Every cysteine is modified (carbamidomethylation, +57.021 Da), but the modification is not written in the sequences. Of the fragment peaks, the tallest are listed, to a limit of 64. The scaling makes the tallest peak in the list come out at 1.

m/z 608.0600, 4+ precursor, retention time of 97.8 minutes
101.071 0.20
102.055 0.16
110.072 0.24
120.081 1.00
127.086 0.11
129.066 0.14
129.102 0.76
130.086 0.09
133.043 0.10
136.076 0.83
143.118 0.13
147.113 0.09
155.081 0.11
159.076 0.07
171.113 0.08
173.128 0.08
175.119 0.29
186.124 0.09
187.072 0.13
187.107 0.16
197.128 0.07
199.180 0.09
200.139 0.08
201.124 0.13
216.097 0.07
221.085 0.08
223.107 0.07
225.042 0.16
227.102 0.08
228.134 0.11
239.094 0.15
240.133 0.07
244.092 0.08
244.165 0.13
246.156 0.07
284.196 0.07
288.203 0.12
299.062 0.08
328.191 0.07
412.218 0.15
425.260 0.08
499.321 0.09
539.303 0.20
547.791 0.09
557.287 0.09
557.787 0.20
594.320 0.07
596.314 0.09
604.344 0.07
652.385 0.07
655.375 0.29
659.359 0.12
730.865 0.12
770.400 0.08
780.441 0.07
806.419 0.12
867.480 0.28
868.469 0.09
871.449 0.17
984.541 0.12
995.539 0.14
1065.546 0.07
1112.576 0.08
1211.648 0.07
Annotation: immonium F 120.081, immonium Y 136.076, y1 175.119, y7 867.480, immonium H 110.072, immonium Q 101.071, y4 539.303, y8 995.539, b6 659.359, y2 288.203, y13++ 730.865, b7 806.419, immonium C(cam) 133.043, b5 499.321, y3 425.260, y5 652.385, internal GGT 216.097, y6 780.441
Likeliest peptide: KLSVACFYGGTSYQSQINHIR
Chance of being right: 90%
Mods: only the fixed ones | Chemical formula: C107H165N31O32S | Bonds covered: 12 of 20 | From protein: ATP-dependent RNA helicase DDX50 (DDX50, Q9BQ39) | Measured neutral mass: 2428.211 Da | Residues the ladder does not order: K1-A5, G9-Y13

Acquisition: The sample was prepared from Homo sapiens. Experimental condition: material: primary fibroblasts; treatment: untreated control; extract: nuclear protein fraction; method: LC-MS/MS Q Exactive, data-dependent, label-free. Digested with trypsin. The peptide ions were fragmented by HCD.